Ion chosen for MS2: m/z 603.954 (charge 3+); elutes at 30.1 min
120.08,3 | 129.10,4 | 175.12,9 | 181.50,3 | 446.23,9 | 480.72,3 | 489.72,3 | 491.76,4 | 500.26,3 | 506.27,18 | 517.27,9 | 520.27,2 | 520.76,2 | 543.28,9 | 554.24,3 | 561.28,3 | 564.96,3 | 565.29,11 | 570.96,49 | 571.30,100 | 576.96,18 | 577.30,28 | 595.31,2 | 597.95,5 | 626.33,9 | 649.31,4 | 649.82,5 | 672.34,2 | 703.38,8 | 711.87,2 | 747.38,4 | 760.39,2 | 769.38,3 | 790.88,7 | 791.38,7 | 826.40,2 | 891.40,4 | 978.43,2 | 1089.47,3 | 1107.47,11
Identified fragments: y1 175.12; y4 446.23; y5 517.27; y7 703.38; b4 500.26; b7 891.40; b8 978.43; b8^2 489.72; b9 1107.47; b9^2 554.24; b8-18^2 480.72; p-18^3 597.95; imm. F 120.08
Matches:
  KAYHFEDSEVSAAAER (90%)
Calculated monoisotopic mass: 1808.8329 Da
Backbone bonds with an ion: 7 of 15
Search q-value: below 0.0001
Protein's organism: Toxoplasma gondii
Order not fixed by the main ion series: K1-H4, F5-D7, V10-S11, A13-E15

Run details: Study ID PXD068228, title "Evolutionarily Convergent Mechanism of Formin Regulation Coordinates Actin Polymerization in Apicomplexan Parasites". This sample is of Toxoplasma gondii ME49 origin. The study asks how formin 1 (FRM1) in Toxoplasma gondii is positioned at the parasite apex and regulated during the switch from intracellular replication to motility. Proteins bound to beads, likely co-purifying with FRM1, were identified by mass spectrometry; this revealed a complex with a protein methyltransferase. Sample details: strain: ME49; extract: in-gel tryptic digest. Proteolysis: trypsin. Data were collected on Orbitrap Eclipse.